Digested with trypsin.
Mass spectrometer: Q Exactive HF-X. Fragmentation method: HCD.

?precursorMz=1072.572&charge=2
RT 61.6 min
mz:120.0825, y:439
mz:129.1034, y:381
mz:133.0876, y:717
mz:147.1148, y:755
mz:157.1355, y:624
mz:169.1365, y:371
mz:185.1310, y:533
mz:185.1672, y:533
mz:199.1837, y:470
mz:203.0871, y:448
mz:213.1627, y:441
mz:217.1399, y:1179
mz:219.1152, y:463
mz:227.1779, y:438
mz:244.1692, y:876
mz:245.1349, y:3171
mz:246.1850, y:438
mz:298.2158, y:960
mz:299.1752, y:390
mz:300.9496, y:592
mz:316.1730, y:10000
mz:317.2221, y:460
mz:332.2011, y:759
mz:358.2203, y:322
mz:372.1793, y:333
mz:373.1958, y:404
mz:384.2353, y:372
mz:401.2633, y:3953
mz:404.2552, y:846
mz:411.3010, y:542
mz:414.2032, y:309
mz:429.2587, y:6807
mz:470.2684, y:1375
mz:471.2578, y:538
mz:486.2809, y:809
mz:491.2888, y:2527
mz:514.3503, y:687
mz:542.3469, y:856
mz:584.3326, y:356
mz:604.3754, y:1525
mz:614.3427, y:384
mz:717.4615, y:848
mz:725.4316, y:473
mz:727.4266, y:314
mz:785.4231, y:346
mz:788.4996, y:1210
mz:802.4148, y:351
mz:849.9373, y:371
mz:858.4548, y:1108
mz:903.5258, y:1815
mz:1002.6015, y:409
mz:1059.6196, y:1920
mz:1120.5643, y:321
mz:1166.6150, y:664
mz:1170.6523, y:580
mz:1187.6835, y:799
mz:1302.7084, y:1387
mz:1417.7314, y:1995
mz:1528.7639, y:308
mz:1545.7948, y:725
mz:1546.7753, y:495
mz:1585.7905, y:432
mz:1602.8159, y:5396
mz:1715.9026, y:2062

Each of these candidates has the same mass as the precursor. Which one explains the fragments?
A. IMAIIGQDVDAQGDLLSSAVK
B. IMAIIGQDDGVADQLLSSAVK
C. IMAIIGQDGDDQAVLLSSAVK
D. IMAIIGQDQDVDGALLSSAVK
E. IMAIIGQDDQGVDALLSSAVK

E
Count of matched b and y ions: 18 for A, 19 for B, 18 for C, 20 for D and 23 for E.

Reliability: good
Peak annotations:
  129.1034 y1-H2O
  147.1148 y1
  157.1355 AI-CO internal
  185.1310 AI internal
  199.1837 II-CO internal
  203.0871 MA internal
  217.1399 a2
  227.1779 II internal
  245.1349 b2
  246.1850 y2
  298.2158 AII internal
  299.1752 IGQ internal
  316.1730 b3
  317.2221 y3
  401.2633 a4
  404.2552 y4
  414.2032 IGQD internal
  429.2587 b4
  491.2888 y5
  514.3503 a5
  542.3469 b5
  604.3754 y6
  717.4615 y7
  727.4266 b7
  788.4996 y8
  849.9373 y17-NH3²⁺
  858.4548 y17²⁺
  903.5258 y9
  1002.6015 y10
  1059.6196 y11
  1170.6523 y12-NH3
  1187.6835 y12
  1302.7084 y13
  1417.7314 y14
  1528.7639 y15-NH3
  1545.7948 y15
  1585.7905 y16-NH3
  1602.8159 y16
  1715.9026 y17